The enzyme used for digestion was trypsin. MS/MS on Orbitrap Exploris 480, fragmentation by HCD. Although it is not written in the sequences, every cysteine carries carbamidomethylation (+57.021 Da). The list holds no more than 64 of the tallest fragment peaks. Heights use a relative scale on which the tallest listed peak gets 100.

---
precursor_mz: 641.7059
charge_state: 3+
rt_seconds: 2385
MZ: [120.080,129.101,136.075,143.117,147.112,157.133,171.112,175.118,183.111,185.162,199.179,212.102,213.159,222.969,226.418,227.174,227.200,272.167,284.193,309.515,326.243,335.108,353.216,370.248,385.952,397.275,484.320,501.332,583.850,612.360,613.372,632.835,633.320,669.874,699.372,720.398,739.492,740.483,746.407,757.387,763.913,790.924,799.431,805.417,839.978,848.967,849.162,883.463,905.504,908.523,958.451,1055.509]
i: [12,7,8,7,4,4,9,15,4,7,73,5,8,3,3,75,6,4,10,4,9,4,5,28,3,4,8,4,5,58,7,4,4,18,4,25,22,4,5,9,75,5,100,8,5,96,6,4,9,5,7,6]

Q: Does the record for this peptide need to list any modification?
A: No, none to report.

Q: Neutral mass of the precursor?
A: 1922.096 Da. Working: subtract the proton mass 1.00728 from the m/z, then multiply by 3.

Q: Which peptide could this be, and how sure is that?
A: ILVASTDGGLAADVRPLVR [0.99]

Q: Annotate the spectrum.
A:
143.12 int VA-CO
171.11 int VA
175.12 y1
185.16 int LV-CO
199.18 a2
213.16 int LV
227.17 b2
284.19 int LVA
326.24 b3
370.25 y6++
397.28 b4
484.32 y4
583.85 y11++
612.36 y12++
669.87 y13++
720.40 b15++
739.49 y6
763.91 y15++
790.92 y16-NH3++
799.43 y16++
848.97 y17++
905.50 y18++
908.52 y8-NH3

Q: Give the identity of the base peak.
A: m/z 799.431 represents y16++, namely the last 16 residues (ASTDGGLAADVRPLVR), charge 2+.

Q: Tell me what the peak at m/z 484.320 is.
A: m/z 484.320 is assigned as y4, that is, the last 4 residues (PLVR), charge 1+.

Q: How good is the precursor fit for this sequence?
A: Theoretical m/z 641.7056; mass error +0.5 ppm.